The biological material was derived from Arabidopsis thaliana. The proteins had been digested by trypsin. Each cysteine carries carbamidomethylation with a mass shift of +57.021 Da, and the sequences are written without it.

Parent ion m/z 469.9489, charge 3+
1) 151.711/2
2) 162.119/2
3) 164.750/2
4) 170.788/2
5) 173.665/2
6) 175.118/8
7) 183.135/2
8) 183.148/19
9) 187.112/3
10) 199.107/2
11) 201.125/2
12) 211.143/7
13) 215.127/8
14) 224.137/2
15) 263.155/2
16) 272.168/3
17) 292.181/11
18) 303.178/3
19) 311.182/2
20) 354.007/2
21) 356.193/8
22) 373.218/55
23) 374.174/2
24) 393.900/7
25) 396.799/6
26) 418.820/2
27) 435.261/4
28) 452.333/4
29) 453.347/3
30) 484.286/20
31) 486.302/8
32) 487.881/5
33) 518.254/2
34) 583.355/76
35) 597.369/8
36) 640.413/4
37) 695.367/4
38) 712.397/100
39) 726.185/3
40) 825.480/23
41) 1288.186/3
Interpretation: RLVDLDLPIPTR
Probability: 0.99
Modifications: none; Monoisotopic mass: 1406.8245 Da; Precursor error: +0.2 ppm; Bond coverage: 7 of 11; Observed mass: 1406.825 Da
Matched peaks: y(1) (175.118); int(LP-28) (183.148); y(3)^2+ (187.112); int(PT) (199.107); int(LP) (211.143); y(5)^2+ (292.181); y(3)-17 (356.193); y(3) (373.218); b(4) (484.286); y(4) (486.302); y(5) (583.355); b(5) (597.369); b(6)-17 (695.367); b(6) (712.397); b(7) (825.480)